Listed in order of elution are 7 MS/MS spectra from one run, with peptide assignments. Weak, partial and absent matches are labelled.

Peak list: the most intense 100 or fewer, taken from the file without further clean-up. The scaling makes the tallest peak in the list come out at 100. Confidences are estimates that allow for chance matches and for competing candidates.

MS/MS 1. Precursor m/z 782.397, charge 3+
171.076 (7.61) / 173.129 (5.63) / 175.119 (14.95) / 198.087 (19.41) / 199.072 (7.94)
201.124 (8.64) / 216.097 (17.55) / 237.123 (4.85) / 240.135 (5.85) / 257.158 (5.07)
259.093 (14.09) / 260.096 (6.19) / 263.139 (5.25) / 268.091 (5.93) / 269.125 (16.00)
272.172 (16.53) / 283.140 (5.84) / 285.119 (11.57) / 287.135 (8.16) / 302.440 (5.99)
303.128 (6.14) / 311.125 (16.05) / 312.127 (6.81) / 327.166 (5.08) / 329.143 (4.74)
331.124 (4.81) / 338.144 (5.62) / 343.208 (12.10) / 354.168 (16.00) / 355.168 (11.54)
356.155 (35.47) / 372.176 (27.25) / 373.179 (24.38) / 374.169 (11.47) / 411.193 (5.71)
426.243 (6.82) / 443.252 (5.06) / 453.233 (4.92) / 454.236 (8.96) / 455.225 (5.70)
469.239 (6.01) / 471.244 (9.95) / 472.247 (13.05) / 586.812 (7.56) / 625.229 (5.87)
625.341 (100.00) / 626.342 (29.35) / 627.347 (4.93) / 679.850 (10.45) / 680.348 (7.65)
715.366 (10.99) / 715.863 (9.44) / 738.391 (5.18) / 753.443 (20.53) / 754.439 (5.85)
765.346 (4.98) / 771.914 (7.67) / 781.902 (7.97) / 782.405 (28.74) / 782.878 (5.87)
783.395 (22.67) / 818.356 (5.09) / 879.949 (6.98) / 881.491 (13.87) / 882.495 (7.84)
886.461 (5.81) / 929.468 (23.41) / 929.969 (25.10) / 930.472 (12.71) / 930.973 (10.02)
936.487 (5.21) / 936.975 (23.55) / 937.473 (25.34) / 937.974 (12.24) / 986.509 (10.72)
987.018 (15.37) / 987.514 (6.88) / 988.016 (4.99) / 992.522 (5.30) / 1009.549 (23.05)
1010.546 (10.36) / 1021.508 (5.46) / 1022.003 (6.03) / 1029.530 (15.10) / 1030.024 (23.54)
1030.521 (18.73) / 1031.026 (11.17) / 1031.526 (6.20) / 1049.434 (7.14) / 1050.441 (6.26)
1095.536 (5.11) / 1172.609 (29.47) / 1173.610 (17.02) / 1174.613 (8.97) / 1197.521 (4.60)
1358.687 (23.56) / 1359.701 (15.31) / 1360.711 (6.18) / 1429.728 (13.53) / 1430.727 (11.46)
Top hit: unassigned
Precursor neutral mass: 2344.169 Da

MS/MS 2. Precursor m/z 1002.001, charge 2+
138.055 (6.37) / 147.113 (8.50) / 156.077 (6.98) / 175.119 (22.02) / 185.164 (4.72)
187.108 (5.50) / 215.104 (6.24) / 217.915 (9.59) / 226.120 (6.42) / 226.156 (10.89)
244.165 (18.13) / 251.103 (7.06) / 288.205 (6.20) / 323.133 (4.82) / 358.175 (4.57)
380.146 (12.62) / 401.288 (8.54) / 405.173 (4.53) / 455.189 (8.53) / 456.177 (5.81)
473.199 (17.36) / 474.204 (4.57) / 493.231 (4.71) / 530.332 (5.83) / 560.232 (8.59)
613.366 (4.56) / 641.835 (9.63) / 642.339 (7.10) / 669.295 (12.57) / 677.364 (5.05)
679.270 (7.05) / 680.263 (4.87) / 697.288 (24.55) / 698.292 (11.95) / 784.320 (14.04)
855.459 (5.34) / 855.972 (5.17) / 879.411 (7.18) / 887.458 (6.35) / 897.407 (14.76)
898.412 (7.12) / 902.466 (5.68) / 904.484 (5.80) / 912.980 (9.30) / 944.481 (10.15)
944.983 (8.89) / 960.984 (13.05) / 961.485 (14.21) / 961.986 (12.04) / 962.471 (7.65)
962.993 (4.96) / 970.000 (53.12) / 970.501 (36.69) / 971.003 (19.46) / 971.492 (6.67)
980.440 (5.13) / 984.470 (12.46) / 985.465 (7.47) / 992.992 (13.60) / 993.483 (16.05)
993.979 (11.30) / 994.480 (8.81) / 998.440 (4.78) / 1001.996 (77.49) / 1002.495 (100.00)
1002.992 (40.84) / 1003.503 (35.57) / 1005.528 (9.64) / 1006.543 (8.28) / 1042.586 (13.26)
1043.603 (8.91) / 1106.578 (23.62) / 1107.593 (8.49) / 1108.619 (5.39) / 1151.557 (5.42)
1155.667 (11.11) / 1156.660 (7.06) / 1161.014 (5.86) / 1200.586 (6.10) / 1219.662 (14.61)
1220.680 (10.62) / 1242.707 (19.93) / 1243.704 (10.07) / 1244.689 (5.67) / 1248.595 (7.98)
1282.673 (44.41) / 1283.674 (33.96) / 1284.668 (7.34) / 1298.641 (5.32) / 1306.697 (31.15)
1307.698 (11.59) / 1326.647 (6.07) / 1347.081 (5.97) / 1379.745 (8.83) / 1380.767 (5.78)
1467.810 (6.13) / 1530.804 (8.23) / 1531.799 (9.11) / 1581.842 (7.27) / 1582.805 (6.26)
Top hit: N(deam)NKDSHSLTTNIM(ox)EILR
Assignment confidence: moderate
Could also be: NN(deam)KDSHSLTTNIM(ox)EILR - very weak
Organism: Homo sapiens
Precursor neutral mass: 2001.987 Da
Annotation (best match):
y1 175.12
y2 288.21
b3 358.18
y3 401.29
b4-H2O 455.19
b4-NH3 456.18
b4 473.20
b4 iso1 474.20
y4 530.33
b5 560.23
y5-CH4SO 613.37
a6 669.30
y5 677.36
b6-H2O 679.27
b6-NH3 680.26
b6 697.29
b6 iso1 698.29
b7 784.32
y15-CH4SO(2+) 855.46
b8-H2O 879.41
y15(2+) 887.46
b8 897.41
b8 iso1 898.41
y7 904.48
y16(2+) 944.48
y16(2+) iso1 944.98
p-CH4SO(2+) 970.00
p-CH4SO(2+) iso1 970.50
p-CH4SO(2+) iso2 971.00
b9-H2O 980.44
p-H2O(2+) 992.99
b9 998.44
p(2+) 1002.00
p(2+) iso1 1002.50
p(2+) iso2 1002.99
y8 1005.53
y9-CH4SO 1042.59
y9 1106.58
y10-CH4SO 1155.67
y10 1219.66
y11-CH4SO 1242.71
y11-CH4SO iso1 1243.70
y11 1306.70
y11 iso1 1307.70
b12 1326.65
y13 1530.80
y13 iso1 1531.80

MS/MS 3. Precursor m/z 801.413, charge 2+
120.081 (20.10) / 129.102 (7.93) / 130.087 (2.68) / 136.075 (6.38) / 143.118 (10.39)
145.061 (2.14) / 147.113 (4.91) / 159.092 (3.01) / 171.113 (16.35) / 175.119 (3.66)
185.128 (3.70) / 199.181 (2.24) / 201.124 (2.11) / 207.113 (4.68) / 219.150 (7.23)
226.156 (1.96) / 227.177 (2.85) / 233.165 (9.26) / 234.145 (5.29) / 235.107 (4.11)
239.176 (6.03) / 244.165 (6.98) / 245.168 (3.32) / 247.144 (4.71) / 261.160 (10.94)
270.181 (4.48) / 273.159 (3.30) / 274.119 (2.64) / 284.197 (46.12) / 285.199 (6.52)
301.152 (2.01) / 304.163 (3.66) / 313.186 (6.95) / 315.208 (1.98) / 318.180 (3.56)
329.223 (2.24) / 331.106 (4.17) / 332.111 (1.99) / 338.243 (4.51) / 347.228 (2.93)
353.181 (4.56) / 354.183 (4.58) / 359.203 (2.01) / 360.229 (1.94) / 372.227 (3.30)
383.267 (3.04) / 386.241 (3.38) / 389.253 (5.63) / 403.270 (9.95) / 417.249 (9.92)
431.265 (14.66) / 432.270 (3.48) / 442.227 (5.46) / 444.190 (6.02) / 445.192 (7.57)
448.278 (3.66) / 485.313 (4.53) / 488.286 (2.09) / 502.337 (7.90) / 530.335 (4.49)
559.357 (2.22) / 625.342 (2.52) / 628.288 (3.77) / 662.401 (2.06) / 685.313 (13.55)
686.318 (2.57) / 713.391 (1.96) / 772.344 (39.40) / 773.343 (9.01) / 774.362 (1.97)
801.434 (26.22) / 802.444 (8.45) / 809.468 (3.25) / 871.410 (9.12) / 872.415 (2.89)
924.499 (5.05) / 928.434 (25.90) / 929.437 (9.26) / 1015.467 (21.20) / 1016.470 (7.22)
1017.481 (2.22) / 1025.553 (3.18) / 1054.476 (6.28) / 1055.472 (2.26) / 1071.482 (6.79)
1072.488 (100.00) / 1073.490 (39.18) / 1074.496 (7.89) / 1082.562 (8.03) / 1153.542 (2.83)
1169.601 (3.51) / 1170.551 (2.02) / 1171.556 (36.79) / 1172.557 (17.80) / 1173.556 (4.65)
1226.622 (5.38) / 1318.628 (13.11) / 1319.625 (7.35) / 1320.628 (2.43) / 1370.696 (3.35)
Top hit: unknown
Precursor neutral mass: 1600.811 Da

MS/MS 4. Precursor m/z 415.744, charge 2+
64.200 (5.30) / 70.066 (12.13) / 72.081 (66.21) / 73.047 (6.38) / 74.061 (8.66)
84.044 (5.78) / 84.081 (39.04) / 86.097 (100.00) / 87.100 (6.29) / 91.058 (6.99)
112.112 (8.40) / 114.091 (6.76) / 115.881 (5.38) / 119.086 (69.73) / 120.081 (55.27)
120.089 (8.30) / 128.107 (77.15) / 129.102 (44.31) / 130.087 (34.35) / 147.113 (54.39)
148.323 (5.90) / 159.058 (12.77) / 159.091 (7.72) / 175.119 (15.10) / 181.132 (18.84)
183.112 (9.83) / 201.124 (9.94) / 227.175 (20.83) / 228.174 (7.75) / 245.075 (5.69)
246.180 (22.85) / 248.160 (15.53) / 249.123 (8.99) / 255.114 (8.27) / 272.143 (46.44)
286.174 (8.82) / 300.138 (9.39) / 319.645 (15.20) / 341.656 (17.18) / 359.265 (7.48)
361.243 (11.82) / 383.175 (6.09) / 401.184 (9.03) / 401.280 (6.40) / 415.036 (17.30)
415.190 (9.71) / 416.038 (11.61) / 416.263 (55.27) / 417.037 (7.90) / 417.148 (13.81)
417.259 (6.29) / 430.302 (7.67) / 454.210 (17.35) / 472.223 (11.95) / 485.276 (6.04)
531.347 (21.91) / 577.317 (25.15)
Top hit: (+26)-C(cam)LTAIVK
Assignment confidence: strong
Modifications: an acetaldehyde adduct on the N-terminus and carbamidomethylation on C1
Calculated monoisotopic mass: 829.4732 Da
Organism: Homo sapiens
Precursor neutral mass: 829.473 Da
Annotation:
imm(V) 72.08
imm(T) 74.06
imm(K-NH3) 84.08
imm(L/I) 86.10
imm(L/I) iso1 87.10
y1-H2O 129.10
y1-NH3 130.09
y1 147.11
a1 159.06
y2 246.18
a2 272.14
internal-LTA 286.17
b2 300.14
y3 359.27
b3-H2O 383.18
b3 401.18
y4 430.30
b4-H2O 454.21
b4 472.22
y5 531.35

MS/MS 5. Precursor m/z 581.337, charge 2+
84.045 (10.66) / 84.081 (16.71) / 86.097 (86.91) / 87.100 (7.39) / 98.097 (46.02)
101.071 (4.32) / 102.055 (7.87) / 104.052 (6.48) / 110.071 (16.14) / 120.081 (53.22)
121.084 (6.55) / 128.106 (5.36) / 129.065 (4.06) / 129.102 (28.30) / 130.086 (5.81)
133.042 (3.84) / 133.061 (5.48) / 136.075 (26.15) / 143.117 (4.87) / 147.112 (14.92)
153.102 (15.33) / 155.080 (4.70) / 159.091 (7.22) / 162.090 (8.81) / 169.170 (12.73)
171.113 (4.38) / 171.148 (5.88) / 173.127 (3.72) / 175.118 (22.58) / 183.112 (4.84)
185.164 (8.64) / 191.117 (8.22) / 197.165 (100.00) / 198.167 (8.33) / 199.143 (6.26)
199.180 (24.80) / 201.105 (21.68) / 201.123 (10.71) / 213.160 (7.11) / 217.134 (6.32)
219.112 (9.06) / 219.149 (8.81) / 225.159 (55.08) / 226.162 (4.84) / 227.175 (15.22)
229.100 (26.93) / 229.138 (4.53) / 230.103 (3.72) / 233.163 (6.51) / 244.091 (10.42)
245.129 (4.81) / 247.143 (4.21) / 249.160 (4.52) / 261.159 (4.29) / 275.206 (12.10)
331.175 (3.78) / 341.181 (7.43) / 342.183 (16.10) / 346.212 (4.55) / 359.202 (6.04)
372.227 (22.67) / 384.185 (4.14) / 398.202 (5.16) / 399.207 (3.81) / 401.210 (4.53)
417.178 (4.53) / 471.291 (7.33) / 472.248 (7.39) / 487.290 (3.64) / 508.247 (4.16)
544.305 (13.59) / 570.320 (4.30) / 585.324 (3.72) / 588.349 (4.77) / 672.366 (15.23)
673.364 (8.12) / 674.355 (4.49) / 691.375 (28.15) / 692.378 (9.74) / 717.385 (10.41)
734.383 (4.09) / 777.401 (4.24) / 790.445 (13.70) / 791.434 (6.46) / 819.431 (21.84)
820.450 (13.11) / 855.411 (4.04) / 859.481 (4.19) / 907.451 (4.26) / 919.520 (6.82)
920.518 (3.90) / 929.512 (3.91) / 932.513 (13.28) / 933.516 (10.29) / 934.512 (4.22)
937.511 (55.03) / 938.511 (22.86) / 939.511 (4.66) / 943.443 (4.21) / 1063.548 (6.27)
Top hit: (+26)-VVFVFGPDKK
Assignment confidence: moderate
Precursor neutral mass: 1160.659 Da
Annotation:
imm(K-NH3) 84.08
a1 98.10
imm(F) 120.08
imm(F) iso1 121.08
y1-H2O 129.10
y1-NH3 130.09
y1 147.11
a2 197.17
a2 iso1 198.17
b2 225.16
b2 iso1 226.16
y2 275.21
internal-PDK 341.18
internal-VFV 346.21
b3 372.23
internal-GPDK 398.20
internal-FGPD 417.18
b4 471.29
y4 487.29
y5 544.31
y6-NH3 674.36
y6 691.38
y6 iso1 692.38
y7 790.45
y8 937.51
y8 iso1 938.51
y8 iso2 939.51

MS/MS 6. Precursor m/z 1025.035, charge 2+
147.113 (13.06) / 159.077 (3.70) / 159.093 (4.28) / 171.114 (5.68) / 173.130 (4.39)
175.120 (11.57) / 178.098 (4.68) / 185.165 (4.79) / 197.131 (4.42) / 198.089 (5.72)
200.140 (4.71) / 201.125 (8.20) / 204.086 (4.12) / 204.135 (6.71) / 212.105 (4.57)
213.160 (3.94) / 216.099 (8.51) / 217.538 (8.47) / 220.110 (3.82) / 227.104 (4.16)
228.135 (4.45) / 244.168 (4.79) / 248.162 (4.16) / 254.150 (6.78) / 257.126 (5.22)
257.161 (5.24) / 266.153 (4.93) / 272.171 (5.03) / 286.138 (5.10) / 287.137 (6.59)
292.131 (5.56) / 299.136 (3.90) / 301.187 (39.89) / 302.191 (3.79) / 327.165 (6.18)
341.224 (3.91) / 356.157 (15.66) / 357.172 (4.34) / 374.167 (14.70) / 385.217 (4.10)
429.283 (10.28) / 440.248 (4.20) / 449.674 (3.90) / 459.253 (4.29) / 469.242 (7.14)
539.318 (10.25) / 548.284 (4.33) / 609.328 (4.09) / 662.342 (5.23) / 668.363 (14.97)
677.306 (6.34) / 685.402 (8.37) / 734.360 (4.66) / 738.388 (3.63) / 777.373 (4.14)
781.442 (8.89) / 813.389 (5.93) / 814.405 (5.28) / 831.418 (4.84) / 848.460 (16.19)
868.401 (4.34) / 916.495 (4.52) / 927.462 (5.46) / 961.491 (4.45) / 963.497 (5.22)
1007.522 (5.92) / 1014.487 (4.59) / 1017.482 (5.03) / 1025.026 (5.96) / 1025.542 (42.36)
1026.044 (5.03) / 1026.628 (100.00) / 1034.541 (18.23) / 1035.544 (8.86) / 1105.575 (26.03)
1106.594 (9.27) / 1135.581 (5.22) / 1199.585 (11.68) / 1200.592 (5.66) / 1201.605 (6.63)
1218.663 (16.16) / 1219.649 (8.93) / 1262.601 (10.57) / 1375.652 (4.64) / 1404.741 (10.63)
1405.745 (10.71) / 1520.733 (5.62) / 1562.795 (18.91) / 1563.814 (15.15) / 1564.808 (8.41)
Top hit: ASQGIRNDLGWYQQKPGK as its M+3 isotope
Assignment confidence: moderate
Could also be: ASQGIRN(deam)DLGWYQQKPGK as its M+2 isotope - very weak
Precursor neutral mass: 2048.055 Da (M+3 peak)
Annotation (best match):
y1 147.11
b2 159.08
imm(W) 159.09
y2 204.14
internal-DLG 286.14
b3 287.14
y3 301.19
y3 iso1 302.19
y4 429.28
b9-H2O(2+) 469.24
internal-YQQK 548.28
y6 685.40
y7 848.46
y8 1034.54
y8 iso1 1035.54

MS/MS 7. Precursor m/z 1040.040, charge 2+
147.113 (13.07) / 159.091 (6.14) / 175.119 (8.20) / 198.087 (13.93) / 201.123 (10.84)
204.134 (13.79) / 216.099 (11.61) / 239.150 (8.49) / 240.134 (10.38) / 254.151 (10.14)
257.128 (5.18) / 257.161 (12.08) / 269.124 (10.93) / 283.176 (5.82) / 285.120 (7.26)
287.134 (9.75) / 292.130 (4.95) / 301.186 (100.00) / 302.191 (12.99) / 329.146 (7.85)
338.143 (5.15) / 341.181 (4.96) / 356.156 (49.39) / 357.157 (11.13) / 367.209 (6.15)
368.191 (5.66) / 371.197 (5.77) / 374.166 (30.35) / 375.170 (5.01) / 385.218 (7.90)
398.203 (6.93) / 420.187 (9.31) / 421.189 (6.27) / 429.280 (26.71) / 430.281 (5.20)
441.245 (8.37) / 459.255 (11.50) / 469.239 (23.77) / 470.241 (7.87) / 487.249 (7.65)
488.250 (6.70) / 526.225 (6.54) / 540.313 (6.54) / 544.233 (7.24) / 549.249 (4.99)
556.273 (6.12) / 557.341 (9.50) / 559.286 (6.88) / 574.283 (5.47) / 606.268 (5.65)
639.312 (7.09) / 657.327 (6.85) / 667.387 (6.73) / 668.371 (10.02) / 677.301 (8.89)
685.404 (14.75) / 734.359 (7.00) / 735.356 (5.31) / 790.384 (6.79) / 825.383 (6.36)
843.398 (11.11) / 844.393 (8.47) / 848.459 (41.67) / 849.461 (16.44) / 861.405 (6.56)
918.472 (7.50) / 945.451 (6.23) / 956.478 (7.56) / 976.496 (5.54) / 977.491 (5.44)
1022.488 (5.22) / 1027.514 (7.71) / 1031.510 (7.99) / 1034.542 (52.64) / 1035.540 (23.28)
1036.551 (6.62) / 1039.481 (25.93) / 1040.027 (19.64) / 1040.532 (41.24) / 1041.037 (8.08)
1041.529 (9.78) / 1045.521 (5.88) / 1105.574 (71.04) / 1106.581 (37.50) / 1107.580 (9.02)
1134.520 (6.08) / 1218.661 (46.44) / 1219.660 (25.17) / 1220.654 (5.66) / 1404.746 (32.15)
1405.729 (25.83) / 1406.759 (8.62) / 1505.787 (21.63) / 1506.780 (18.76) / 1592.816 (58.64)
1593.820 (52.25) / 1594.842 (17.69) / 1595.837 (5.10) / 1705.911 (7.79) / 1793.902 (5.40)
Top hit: none found
Precursor neutral mass: 2078.065 Da

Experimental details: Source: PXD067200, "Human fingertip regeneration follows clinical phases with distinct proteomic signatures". The sample under study is from Homo sapiens. Proteolytic enzyme: trypsin. Spectra from Q Exactive HF.